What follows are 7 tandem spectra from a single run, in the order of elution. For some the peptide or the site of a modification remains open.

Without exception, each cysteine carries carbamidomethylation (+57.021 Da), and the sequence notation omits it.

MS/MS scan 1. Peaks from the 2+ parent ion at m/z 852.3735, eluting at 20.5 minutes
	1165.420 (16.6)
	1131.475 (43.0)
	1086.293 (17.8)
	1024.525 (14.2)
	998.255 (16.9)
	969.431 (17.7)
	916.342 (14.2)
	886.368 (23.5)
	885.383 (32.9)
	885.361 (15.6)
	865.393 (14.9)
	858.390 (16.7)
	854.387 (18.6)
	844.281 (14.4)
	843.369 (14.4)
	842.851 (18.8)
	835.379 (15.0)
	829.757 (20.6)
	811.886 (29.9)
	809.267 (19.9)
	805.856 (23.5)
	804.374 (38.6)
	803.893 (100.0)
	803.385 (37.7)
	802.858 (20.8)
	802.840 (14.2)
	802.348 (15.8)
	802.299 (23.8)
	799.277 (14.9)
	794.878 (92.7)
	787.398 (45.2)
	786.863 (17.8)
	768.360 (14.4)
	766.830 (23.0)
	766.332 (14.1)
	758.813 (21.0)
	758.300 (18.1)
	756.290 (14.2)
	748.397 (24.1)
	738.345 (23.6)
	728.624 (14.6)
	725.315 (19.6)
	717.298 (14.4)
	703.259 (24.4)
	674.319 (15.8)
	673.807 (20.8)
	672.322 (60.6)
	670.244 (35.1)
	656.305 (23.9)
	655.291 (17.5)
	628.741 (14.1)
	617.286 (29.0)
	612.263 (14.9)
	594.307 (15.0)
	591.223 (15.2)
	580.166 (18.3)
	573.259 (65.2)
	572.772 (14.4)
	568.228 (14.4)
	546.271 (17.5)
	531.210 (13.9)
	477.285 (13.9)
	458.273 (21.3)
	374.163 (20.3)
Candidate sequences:
- ATANSQVM[+15.9949]GSANS[+79.9663]TLR | 55%
- ATANSQVM[+15.9949]GSANST[+79.9663]LR | 20%
- ATANSQVM[+15.9949]GS[+79.9663]ANSTLR | 15%
Labelled peaks for the leading candidate: 573.259 is b6+, 672.322 is b7+, 787.398 is y8-H3PO4+, 1131.475 is y10+, 803.385 is precursor-H3PO4++, 885.383 is y8+, 766.830 is y14++ 13C, 458.273 is y4-H3PO4+, 374.163 is internal-TANS, 655.291 is b7-NH3+, 858.390 is b9-H2O+, 802.348 is b8-NH3+, 843.369 is precursor-H2O++, 766.332 is y14++

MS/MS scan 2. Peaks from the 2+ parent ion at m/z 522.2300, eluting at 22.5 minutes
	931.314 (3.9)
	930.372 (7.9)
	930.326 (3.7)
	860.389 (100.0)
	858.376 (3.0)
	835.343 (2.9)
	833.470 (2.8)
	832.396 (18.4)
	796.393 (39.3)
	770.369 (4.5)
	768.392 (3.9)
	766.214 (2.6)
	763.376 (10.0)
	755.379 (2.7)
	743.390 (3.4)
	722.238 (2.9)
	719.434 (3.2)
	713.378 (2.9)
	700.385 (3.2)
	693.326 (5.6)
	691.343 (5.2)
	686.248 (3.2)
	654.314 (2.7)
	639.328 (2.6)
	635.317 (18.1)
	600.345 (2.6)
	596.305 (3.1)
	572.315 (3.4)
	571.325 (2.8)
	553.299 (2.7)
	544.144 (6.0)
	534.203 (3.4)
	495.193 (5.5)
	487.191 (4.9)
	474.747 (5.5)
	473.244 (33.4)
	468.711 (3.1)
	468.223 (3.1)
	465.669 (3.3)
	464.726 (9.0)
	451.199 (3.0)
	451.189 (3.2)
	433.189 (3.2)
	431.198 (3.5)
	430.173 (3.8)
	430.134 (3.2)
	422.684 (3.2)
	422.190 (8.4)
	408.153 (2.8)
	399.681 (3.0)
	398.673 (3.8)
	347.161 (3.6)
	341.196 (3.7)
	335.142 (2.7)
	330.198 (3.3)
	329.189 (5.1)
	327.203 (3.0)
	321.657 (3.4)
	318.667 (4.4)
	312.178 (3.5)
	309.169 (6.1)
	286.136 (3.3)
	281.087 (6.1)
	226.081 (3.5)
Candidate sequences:
- IS[+79.9663]QLEM[+15.9949]AR | 98%
Chemical formula: C39H71N12O17PS
Labelled peaks: 473.244 is precursor-H3PO4++, 832.396 is y7-H3PO4+, 635.317 is y5+, 763.376 is y6+, 930.372 is y7+, 281.087 is b2+, 553.299 is b5-H3PO4+

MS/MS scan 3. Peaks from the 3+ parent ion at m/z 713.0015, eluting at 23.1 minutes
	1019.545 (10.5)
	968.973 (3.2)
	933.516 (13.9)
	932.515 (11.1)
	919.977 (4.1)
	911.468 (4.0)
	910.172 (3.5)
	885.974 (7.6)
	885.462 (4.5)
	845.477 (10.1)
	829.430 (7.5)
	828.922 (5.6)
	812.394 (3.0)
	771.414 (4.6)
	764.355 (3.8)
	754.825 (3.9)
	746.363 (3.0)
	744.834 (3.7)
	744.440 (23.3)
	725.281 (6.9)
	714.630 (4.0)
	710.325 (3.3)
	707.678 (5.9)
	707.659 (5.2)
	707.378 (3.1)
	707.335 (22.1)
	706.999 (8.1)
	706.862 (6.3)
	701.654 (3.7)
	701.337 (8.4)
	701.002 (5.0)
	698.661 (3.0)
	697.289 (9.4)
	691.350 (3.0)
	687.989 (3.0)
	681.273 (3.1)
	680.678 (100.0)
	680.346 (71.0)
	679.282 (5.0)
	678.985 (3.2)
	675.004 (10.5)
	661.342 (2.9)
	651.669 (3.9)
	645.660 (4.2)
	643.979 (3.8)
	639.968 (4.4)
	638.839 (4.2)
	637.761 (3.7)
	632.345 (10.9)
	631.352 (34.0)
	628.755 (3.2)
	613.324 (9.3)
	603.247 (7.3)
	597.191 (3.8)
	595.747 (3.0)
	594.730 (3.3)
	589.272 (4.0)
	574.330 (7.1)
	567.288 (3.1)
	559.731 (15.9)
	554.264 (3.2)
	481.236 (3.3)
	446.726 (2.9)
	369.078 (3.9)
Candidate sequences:
- S[+79.9663]NSLDKHQQSSTLGNSVVR | 75%
- SNS[+79.9663]LDKHQQSSTLGNSVVR | 20%
Labelled peaks for the leading candidate: 680.678 is precursor-H3PO4+++ 13C, 680.346 is precursor-H3PO4+++, 631.352 is y6+, 744.440 is y7+, 707.335 is precursor-NH3+++, 559.731 is b9++, 932.515 is y9+, 1019.545 is y10+, 845.477 is y8+, 697.289 is b12++, 706.999 is precursor-H2O+++, 603.247 is b10++, 574.330 is y5+, 725.281 is b6+, 706.862 is y13++, 919.977 is y17-NH3++, 369.078 is b3+, 764.355 is b7-H3PO4+, 597.191 is b5+, 637.761 is b11-H2O++, 744.834 is b13-H2O++, 594.730 is b10-NH3++, 554.264 is b10-H3PO4++

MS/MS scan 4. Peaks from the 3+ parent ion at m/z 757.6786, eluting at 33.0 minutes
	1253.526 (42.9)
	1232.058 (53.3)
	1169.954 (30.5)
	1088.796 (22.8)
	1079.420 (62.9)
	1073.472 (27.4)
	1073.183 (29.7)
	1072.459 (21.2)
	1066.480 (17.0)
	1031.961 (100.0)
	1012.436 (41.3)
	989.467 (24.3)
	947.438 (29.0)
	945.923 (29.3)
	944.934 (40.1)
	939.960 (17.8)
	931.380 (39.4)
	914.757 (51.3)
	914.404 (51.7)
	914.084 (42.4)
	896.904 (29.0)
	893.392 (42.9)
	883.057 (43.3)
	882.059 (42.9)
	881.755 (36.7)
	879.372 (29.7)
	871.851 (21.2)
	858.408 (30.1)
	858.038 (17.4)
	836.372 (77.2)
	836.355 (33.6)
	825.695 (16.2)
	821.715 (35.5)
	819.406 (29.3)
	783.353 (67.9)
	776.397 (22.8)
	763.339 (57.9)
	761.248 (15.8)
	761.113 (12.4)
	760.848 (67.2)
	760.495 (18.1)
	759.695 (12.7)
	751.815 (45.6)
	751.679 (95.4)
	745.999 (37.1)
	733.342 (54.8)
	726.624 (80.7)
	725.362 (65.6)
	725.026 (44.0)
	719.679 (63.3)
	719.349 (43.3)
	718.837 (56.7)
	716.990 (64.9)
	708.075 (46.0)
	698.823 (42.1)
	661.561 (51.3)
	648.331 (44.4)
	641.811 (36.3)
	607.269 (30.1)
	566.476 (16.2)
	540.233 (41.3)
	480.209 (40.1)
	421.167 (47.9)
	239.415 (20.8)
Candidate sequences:
- AHSSPPEEPGPLKES[+79.9663]PGEAFK | 90%
Chemical formula: C97H148N25O36P
Labelled peaks: 1031.961 is y19++, 751.679 is precursor-H2O+++, 783.353 is y14++, 725.362 is precursor-H3PO4+++ 13C, 718.837 is y13++, 914.404 is b9-H2O+, 648.331 is y6+, 725.026 is precursor-H3PO4+++, 480.209 is b5+, 944.934 is y17++, 641.811 is y11++, 607.269 is internal-PPEEPG, 1073.472 is y9+ 13C, 1072.459 is y9+

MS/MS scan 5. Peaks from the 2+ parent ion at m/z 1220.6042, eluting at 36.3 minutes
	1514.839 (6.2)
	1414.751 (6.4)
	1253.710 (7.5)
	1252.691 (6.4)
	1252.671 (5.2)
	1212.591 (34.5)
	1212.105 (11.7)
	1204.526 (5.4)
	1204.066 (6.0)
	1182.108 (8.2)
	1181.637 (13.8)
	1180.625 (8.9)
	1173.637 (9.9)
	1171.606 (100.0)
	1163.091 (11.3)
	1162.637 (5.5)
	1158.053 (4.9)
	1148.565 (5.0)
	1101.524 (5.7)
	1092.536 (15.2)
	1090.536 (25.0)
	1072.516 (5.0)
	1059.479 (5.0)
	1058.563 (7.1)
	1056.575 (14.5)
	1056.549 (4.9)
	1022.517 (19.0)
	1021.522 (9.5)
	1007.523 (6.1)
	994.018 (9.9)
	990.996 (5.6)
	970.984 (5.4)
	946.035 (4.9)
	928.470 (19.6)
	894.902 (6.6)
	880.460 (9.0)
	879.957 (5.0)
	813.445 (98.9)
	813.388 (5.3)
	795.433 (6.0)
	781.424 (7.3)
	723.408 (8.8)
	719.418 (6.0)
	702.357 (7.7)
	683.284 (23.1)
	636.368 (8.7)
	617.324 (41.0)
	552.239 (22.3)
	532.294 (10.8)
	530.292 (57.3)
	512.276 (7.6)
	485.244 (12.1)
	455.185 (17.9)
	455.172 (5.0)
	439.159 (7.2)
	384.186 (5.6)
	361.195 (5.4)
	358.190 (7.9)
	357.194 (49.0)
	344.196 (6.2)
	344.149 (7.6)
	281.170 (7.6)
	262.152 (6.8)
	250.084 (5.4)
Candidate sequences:
- [-17.0265]-QSQQPMKPIS[+79.9663]PVKDPVSPASQK | 99%
Chemical formula: C103H171N28O36PS
Labelled peaks: 1171.606 is precursor-H3PO4++, 813.445 is y8+, 530.292 is y5+, 357.194 is internal-PMK, 617.324 is y6+, 1090.536 is b10-H3PO4+, 683.284 is b6+, 552.239 is b5+, 928.470 is y9+, 455.185 is b4+, 1056.575 is y10+, 1021.522 is b9+, 636.368 is internal-PVKDPV, 702.357 is internal-PIS[+79.9663]PVK, 512.276 is y5-H2O+, 1252.691 is y12+, 1414.751 is b13-H3PO4+, 344.196 is y3-H2O+, 795.433 is y8-H2O+, 384.186 is internal-PASQ

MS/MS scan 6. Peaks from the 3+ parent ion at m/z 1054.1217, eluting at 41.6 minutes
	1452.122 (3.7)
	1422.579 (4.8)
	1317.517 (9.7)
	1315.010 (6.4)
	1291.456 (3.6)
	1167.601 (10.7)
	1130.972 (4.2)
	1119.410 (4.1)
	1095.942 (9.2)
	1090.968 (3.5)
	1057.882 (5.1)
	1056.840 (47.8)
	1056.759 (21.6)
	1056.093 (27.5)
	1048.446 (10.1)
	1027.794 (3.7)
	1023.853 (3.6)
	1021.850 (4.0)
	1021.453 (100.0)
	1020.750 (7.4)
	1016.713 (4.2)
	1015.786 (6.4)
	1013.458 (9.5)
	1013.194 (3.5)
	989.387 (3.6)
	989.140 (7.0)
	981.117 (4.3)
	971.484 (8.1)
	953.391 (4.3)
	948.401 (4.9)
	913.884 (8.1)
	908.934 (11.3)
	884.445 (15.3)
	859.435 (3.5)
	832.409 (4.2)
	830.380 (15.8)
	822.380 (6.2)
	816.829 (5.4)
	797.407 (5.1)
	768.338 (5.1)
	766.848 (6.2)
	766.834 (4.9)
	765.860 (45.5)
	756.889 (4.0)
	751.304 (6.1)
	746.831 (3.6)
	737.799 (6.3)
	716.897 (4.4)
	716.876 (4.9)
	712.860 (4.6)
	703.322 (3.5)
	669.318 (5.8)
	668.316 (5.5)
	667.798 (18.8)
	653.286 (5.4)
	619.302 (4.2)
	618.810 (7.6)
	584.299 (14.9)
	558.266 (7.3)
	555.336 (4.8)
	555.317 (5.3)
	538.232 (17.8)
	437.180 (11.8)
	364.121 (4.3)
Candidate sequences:
- SLGYHGSSYS[+79.9663]PEGVEPVS[+79.9663]PVSSPSLTHDK | 35%
- SLGYHGSS[+79.9663]YSPEGVEPVS[+79.9663]PVSSPSLTHDK | 20%
- SLGYHGS[+79.9663]SYSPEGVEPVS[+79.9663]PVSSPSLTHDK | 20%
- S[+79.9663]LGYHGSSYSPEGVEPVS[+79.9663]PVSSPSLTHDK | 5%
Labelled peaks for the leading candidate: 1021.453 is precursor-H3PO4+++, 765.860 is y14++, 667.798 is y12++, 830.380 is y15++, 884.445 is y8+, 584.299 is y11++, 1167.601 is y11+, 1048.446 is precursor-NH3+++, 971.484 is y9+, 913.884 is b17++, 618.810 is y12-H3PO4++, 558.266 is b5+, 751.304 is b14++, 797.407 is y7+, 716.876 is y14-H3PO4++, 948.401 is b18-H3PO4++, 766.834 is b15-H3PO4++, 1119.410 is b10+, 1452.122 is y26++, 859.435 is y17-H3PO4++

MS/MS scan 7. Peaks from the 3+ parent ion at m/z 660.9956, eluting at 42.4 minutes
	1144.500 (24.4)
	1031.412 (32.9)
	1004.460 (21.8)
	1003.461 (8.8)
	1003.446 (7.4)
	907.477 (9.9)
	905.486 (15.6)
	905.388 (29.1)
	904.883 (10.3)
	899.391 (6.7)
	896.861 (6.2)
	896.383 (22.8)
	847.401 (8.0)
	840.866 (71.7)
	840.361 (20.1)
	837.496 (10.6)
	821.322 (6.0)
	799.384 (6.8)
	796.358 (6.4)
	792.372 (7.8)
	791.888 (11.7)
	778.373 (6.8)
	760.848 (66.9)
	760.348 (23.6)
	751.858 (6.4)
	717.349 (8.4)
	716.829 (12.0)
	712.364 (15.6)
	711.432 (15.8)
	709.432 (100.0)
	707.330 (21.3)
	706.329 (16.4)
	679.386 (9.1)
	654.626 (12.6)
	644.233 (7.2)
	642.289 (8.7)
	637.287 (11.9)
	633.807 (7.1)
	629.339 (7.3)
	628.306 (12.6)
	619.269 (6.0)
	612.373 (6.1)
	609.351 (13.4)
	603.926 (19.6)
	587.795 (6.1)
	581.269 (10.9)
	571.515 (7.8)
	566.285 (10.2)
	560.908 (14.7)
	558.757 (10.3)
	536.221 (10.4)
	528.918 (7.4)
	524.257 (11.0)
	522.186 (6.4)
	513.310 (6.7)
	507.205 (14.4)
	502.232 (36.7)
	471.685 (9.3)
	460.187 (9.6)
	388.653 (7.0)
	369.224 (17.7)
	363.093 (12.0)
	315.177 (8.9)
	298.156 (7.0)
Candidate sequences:
- ERES[+79.9663]PPPSALQPVQLPR | 50%
- ERESPPPS[+79.9663]ALQPVQLPR | 40%
Labelled peaks for the leading candidate: 709.432 is y6+, 1031.412 is b9+, 1144.500 is b10+, 507.205 is b9-H2O++, 581.269 is b5-H3PO4+, 837.496 is y7+, 471.685 is b8-H2O++, 388.653 is b6++, 513.310 is y4+, 587.795 is b11-H3PO4++, 612.373 is y5+

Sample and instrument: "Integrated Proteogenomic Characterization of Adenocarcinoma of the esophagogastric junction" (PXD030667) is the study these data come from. The sample originates from Homo sapiens. Proteolysis was carried out with trypsin. Spectra from autoflex.